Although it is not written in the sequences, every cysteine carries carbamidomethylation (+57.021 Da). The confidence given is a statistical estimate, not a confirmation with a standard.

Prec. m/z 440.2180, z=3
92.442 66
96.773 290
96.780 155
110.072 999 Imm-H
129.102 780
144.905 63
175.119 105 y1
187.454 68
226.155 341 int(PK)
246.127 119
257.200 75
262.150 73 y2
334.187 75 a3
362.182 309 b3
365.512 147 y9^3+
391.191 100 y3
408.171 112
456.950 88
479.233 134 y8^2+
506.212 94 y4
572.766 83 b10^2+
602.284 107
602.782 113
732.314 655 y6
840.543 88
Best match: (-17.03)-QLHPKPEDESR
Reliability: secure, 99%
Elemental formula: C56H87N17O20
Theoretical neutral mass: 1317.6313 Da
Precursor mass error: +0.6 ppm
Explained intensity: 59%
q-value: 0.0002
From protein: Putative membrane protein IgaA homolog (yrfF, P58720)
Observed mass: 1317.632 Da

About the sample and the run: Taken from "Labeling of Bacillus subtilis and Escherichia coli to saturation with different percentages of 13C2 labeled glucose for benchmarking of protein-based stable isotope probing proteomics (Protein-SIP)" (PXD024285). Species listed for the study: Escherichia coli and Bacillus subtilis subsp. subtilis 6051-HGW. Sample conditions: strain: K12; material: cells; medium: M9 minimal medium with glucose; treatment: glucose-2-13C labeling; dose: 0% 13C2 glucose (natural abundance). The proteins underwent trypsin digestion. Spectra were recorded on Q Exactive Plus using HCD fragmentation.